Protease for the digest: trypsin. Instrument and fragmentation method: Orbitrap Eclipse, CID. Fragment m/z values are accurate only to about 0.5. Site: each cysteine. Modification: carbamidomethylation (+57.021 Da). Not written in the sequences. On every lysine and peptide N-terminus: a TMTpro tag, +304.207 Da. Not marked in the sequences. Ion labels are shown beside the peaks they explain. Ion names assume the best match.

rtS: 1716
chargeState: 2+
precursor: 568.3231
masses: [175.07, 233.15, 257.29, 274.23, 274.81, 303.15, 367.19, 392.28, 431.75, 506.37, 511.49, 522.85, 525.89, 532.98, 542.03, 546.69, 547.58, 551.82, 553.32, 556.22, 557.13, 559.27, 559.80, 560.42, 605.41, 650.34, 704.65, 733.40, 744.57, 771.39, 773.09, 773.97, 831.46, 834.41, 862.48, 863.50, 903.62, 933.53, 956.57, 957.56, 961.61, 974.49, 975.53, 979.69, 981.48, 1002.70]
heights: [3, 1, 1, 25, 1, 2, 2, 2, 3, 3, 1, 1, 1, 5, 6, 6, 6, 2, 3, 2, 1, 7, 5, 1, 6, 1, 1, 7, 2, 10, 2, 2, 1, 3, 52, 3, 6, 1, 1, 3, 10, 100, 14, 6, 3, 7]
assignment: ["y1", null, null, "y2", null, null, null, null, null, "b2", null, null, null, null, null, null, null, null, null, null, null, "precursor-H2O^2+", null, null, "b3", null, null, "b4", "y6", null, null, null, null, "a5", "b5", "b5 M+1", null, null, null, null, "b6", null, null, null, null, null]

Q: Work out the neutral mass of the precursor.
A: In daltons, 1134.632, from (m/z − 1.00728) × 2.

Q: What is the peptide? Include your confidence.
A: SNVQEVR, 99%

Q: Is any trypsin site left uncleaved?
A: There are none.